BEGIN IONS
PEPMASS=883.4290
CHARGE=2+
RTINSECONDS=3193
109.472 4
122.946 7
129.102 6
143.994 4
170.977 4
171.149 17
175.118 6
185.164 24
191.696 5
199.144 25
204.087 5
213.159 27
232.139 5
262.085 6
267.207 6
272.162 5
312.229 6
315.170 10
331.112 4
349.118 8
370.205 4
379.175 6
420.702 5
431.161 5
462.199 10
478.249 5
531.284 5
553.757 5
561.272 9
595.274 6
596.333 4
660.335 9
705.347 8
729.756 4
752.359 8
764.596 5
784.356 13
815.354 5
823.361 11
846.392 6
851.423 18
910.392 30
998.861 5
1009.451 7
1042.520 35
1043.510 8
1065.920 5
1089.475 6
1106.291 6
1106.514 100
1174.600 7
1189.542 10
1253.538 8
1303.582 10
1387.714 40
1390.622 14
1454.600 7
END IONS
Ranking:
  VVLSNM(+15.99)PVSSEEVM(+15.99)GR (confidence 99%)
Mods: oxidation on M6 and oxidation on M14; Elemental formula: C72H124N20O27S2; Bonds covered: 11 of 15; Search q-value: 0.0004; Protein: Aminopeptidase (AXG93_1193s1200, A0A176WNE6); Residues: 213-228; Protein's organism: Marchantia polymorpha
Marked peaks: 171.149 (a2) | 175.118 (y1) | 185.164 (int VL-CO) | 199.144 (b2) | 213.159 (int VL) | 232.139 (y2) | 262.085 (int NM(+15.99)) | 312.229 (b3) | 349.118 (int SNM(+15.99)) | 379.175 (y3) | 462.199 (int LSNM(+15.99)) | 478.249 (y4) | 553.757 (y10 2+) | 660.335 (b6) | 752.359 (y14-CH4SO 2+) | 784.356 (y14 2+) | 823.361 (y7) | 846.392 (y8-CH4SO) | 851.423 (prec-CH4SO 2+) | 910.392 (y8) | 1009.451 (y9) | 1042.520 (y10-CH4SO) | 1089.475 (y10-NH3) | 1106.514 (y10) | 1189.542 (y11-CH4SO) | 1253.538 (y11) | 1390.622 (y13-CH4SO)

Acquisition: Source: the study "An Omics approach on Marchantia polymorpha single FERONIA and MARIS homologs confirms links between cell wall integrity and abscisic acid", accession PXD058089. Taxon: Marchantia polymorpha. The peptides result from digestion with trypsin. Instrument and fragmentation method: Q Exactive Plus, HCD.